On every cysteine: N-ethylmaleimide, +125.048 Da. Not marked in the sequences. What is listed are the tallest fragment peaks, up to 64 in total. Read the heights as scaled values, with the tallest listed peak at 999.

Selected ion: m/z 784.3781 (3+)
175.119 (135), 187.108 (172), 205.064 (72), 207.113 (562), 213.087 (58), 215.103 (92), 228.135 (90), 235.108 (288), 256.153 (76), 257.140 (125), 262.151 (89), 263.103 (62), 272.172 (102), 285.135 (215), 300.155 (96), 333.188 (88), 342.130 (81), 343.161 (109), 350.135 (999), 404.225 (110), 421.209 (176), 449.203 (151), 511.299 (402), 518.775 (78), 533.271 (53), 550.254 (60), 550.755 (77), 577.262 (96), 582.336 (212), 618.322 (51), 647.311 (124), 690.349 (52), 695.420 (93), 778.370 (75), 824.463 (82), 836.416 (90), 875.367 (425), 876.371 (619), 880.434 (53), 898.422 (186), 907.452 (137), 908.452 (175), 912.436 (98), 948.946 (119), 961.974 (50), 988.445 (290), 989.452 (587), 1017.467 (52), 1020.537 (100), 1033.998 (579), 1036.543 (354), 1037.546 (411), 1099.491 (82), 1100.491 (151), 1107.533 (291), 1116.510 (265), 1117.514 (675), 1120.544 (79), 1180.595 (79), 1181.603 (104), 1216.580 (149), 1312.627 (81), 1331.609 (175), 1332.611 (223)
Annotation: {"y1": 175.119, "y14^2": 898.422, "y15^2": 948.946, "y17^2": 1033.998, "y18^2": 1107.533, "b2": 285.135, "a2": 257.140, "p-H2O^3": 778.370}
First choice: HFGLTPEQYAENLRDNYQR
Estimated probability: 0.90
Mods: none; Monoisotopic mass: 2350.1091 Da; Precursor error: +1.5 ppm; Matched intensity: 14%; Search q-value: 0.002; Order not fixed by the main ion series: G3-L4, P6-Q18
Likely interfering peptide: SFDVQICNEAASR, 2+, precursor 782.86. Ions: b2 235.108, y2 262.151, y3 333.188, b3 350.135, y4 404.225, b4 449.203, y5 533.271, b5 577.262, y6 647.311, b6 690.349, y7 875.367, y9 1116.510

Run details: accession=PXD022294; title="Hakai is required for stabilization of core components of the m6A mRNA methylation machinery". Species sampled: Drosophila melanogaster. Sample details: strain: S2R+; material: cells; genotype: control knockdown (lacZ dsRNA). Peptides were generated by digestion with trypsin. MS instrument: Q Exactive Plus | fragmentation: HCD.